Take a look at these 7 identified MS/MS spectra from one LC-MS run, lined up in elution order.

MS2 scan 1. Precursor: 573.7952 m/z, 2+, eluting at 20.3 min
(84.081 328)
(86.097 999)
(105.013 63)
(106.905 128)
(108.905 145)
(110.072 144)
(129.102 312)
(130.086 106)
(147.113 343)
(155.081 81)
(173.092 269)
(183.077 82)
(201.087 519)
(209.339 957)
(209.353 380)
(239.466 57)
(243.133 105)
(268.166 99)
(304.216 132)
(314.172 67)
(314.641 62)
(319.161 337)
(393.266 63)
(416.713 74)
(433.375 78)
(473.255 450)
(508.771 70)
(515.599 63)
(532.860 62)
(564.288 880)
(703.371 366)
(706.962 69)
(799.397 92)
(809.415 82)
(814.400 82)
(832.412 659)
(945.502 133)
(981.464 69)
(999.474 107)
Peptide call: EAIELRDGDK with an M+1 precursor
Confidence: 0.98
Other contenders: nothing close
Labelled peaks: 147.113 y1; 319.161 y3; 703.371 y6; 832.412 y7; 416.713 y7^2; 945.502 y8; 473.255 y8^2; 508.771 y9^2; 201.087 b2; 314.172 b3; 999.474 b9; 129.102 y1-H2O; 130.086 y1-NH3; 814.400 y7-H2O; 183.077 b2-H2O; 809.415 b7-H2O; 981.464 b9-H2O; 173.092 a2; 564.288 precursor-H2O^2; 243.133 internal IE; 84.081 imm K-NH3; 86.097 imm L/I

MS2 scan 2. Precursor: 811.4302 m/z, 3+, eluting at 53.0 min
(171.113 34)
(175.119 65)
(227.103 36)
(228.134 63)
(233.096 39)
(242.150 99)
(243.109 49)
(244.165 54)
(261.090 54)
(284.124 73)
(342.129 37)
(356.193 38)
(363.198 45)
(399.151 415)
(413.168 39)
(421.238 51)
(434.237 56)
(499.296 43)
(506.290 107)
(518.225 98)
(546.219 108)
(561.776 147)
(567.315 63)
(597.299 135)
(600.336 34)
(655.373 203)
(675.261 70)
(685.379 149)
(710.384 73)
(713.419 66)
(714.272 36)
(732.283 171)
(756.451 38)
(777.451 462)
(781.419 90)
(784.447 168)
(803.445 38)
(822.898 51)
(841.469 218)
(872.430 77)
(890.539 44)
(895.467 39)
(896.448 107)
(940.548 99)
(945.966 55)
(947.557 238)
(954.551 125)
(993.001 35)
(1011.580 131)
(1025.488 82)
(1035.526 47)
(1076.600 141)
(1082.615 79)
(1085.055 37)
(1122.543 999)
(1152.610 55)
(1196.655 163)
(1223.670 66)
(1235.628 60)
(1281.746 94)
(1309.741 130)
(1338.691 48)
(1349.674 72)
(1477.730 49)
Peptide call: RAVTAWVGLGANLPEDAIYASTR with an M+1 precursor
Confidence: 0.99
Other contenders: nothing close
Labelled peaks: 175.119 y1; 363.198 y3; 434.237 y4; 597.299 y5; 710.384 y6; 781.419 y7; 896.448 y8; 1025.488 y9; 1122.543 y10; 561.776 y10^2; 1235.628 y11; 1349.674 y12; 1477.730 y14; 499.296 b5; 685.379 b6; 784.447 b7; 841.469 b8; 421.238 b8^2; 954.551 b9; 1011.580 b10; 506.290 b10^2; 1082.615 b11; 1196.655 b12; 1309.741 b13; 655.373 b13^2; 756.451 a7; 1281.746 a13; 171.113 internal AV; 227.103 internal PE; 228.134 internal NL; 242.150 internal LGA; 243.109 internal GAN; 342.129 internal PED; 356.193 internal LGAN; 413.168 internal PEDA

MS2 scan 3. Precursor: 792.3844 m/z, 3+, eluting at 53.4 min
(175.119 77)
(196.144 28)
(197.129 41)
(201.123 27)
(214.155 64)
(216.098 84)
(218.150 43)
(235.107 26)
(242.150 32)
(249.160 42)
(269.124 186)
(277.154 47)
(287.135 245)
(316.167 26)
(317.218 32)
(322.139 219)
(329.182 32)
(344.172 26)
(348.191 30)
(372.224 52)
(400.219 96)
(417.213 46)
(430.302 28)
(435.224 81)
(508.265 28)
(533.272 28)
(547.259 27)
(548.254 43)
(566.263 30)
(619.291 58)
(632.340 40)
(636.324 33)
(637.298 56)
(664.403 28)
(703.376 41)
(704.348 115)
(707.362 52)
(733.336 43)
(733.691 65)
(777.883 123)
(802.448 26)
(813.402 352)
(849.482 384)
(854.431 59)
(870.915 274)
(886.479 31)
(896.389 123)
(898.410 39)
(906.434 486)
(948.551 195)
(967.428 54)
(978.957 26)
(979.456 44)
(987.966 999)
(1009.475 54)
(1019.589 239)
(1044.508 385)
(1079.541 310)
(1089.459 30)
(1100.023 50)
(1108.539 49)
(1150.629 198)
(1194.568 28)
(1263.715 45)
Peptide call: ASQIYADAFGRDPQFAQFWR with an M+1 precursor
Confidence: 0.99
Other contenders: nothing close
Labelled peaks: 175.119 y1; 508.265 y3; 636.324 y4; 707.362 y5; 854.431 y6; 1079.541 y8; 1194.568 y9; 704.348 y11^2; 777.883 y12^2; 813.402 y13^2; 870.915 y14^2; 906.434 y15^2; 987.966 y16^2; 1044.508 y17^2; 1108.539 y18^2; 287.135 b3; 400.219 b4; 344.172 y2-NH3; 978.957 y16-H2O^2; 979.456 y16-NH3^2; 1100.023 y18-NH3^2; 269.124 b3-H2O; 372.224 a4; 214.155 internal QI-CO; 216.098 internal SQ; 235.107 internal YA; 242.150 internal QI; 249.160 internal IY-CO; 277.154 internal IY; 329.182 internal SQI; 348.191 internal IYA

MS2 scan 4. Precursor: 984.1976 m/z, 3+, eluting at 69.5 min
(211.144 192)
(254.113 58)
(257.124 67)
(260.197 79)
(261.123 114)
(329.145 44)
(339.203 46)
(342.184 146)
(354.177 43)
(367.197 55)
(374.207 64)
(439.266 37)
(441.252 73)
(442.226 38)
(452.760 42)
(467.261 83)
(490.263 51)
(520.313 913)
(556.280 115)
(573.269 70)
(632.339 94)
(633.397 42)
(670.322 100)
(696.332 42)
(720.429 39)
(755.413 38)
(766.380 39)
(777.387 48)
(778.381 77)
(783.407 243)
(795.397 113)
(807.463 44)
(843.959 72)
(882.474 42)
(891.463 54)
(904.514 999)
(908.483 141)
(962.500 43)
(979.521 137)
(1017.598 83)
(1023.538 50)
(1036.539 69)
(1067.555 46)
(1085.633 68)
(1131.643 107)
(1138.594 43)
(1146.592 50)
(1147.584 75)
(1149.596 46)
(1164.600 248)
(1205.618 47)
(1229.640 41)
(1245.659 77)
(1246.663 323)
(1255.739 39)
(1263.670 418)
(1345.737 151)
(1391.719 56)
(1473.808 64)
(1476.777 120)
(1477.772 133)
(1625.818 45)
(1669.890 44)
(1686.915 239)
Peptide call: GAGPALNDVLAGQVPIMVDNLPSSIPYIK with an M+1 precursor
Confidence: 0.99
Other contenders: nothing close
Labelled peaks: 260.197 y2; 520.313 y4; 633.397 y5; 720.429 y6; 807.463 y7; 904.514 y8; 452.760 y8^2; 1017.598 y9; 1131.643 y10; 1246.663 y11; 1345.737 y12; 1476.777 y13; 1686.915 y15; 843.959 y15^2; 354.177 b5; 467.261 b6; 696.332 b8; 795.397 b9; 908.483 b10; 979.521 b11; 1036.539 b12; 1164.600 b13; 1263.670 b14; 1473.808 b16; 1229.640 y11-NH3; 1669.890 y15-NH3; 777.387 b9-H2O; 778.381 b9-NH3; 891.463 b10-NH3; 962.500 b11-NH3; 1146.592 b13-H2O; 1147.584 b13-NH3; 1245.659 b14-H2O; 439.266 a6; 211.144 internal PI; 257.124 internal AGQ; 261.123 internal PY; 329.145 internal NDV; 339.203 internal GPAL; 342.184 internal PIM; 374.207 internal IPY; 441.252 internal VPIM; 442.226 internal LNDV; 556.280 internal PIMVD; 670.322 internal PIMVDN; 1477.772 y13+i

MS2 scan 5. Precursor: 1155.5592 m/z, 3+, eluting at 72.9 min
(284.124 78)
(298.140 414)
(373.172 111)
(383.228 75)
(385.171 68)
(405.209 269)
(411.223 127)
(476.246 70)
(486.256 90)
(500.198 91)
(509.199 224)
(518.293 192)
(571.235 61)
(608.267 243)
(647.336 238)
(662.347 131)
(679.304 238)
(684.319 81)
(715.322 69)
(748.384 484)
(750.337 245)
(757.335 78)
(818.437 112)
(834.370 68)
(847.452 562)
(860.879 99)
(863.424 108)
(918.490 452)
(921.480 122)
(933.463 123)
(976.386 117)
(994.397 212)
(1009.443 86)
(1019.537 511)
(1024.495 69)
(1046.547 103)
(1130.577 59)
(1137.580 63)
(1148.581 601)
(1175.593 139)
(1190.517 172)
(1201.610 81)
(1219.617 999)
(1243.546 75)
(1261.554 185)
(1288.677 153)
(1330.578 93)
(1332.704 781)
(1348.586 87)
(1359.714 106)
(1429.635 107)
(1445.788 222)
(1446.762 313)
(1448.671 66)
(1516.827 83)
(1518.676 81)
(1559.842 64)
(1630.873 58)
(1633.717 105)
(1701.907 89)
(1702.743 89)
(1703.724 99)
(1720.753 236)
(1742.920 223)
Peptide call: TVGDISC[+57.0215]TC[+57.0215]PVASVADSPEAIIAETAVTEITER with an M+2 precursor
Confidence: 0.99
Other contenders: nothing close
Labelled peaks: 405.209 y3; 518.293 y4; 647.336 y5; 748.384 y6; 847.452 y7; 918.490 y8; 1019.537 y9; 1148.581 y10; 1219.617 y11; 1332.704 y12; 1445.788 y13; 1516.827 y14; 1742.920 y16; 373.172 b4; 486.256 b5; 834.370 b8; 994.397 b9; 1190.517 b11; 1261.554 b12; 1348.586 b13; 1633.717 b16; 1720.753 b17; 1130.577 y10-H2O; 1201.610 y11-H2O; 976.386 b9-H2O; 1243.546 b12-H2O; 1330.578 b13-H2O; 1429.635 b14-H2O; 1702.743 b17-H2O; 298.140 internal PEA; 385.171 internal SPEA; 411.223 internal PEAI

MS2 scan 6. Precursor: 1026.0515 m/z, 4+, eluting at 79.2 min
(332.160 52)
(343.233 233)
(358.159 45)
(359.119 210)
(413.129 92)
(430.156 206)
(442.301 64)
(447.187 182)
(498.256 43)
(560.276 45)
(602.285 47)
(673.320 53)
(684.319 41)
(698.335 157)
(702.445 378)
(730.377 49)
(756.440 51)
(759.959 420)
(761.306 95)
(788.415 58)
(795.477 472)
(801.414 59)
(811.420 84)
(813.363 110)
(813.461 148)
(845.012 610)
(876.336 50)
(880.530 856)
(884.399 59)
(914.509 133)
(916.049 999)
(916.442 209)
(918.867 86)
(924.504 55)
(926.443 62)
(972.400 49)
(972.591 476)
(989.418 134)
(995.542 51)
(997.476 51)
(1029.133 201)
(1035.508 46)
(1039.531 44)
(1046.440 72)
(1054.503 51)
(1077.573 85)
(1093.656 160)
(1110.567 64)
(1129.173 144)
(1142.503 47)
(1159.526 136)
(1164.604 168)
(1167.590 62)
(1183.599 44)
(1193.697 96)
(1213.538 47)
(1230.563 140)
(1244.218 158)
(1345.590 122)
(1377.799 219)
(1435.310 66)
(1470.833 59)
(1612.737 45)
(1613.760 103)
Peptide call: DNEAPYADLGLADPGLTEAELLAAVADNPILLQRPVVVR with an M+2 precursor
Confidence: 0.99
Other contenders: nothing close
Labelled peaks: 702.445 y12^2; 759.959 y13^2; 795.477 y14^2; 845.012 y15^2; 880.530 y16^2; 916.049 y17^2; 972.591 y18^2; 1029.133 y19^2; 1093.656 y20^2; 1129.173 y21^2; 1193.697 y22^2; 1244.218 y23^2; 1377.799 y26^2; 918.867 y26^3; 1435.310 y27^2; 1470.833 y28^2; 359.119 b3; 430.156 b4; 761.306 b7; 876.336 b8; 989.418 b9; 1046.440 b10; 1159.526 b11; 1230.563 b12; 1345.590 b13; 1612.737 b16; 413.129 b4-NH3; 972.400 b9-NH3; 1142.503 b11-NH3; 1213.538 b12-NH3; 332.160 internal APY; 447.187 internal PYAD; 498.256 internal PGLTE

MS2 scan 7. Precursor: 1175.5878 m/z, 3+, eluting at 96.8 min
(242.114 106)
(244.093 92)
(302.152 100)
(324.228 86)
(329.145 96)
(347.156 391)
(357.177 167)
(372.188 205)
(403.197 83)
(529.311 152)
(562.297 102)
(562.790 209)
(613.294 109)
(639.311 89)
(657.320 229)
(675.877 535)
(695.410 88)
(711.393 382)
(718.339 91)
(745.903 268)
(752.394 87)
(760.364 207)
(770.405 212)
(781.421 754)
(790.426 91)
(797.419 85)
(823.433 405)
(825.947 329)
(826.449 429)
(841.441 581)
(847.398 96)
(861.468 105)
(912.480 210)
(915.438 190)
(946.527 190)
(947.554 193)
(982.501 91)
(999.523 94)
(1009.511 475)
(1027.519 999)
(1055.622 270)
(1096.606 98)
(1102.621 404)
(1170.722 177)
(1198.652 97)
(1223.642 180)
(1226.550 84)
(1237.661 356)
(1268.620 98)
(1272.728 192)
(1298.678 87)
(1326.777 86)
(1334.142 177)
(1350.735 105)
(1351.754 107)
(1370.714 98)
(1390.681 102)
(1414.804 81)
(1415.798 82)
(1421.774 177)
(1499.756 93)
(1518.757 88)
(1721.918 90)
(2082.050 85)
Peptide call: LGEGTGAALAWPLLASAAAFLNEM[+15.9949]ATFSGAGVSTASP with an M+1 precursor
Confidence: 0.90
Other contenders: nothing close
Labelled peaks: 357.177 b4; 657.320 b8; 770.405 b9; 841.441 b10; 1027.519 b11; 1237.661 b13; 1350.735 b14; 1421.774 b15; 1721.918 b19; 639.311 b8-H2O; 752.394 b9-H2O; 823.433 b10-H2O; 1009.511 b11-H2O; 999.523 a11; 244.093 internal GEG; 324.228 internal PLL; 347.156 internal STAS

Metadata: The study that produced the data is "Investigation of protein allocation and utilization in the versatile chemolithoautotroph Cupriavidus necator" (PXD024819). Material from Cupriavidus necator H16 was analysed. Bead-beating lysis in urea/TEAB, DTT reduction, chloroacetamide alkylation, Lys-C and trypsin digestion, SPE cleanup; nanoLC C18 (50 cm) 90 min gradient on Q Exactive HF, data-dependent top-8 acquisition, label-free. Conditions of this sample: strain: H16 (DSM 428); genome: GCA_000009285.2; material: whole cells; setting: chemostat steady state; medium: minimal medium, ammonium limitation (fructose carbon source); dilution rate: 0.20 per hour. Protease for the digest: trypsin. Mass spectrometer: Q Exactive HF. Fragmentation method: HCD.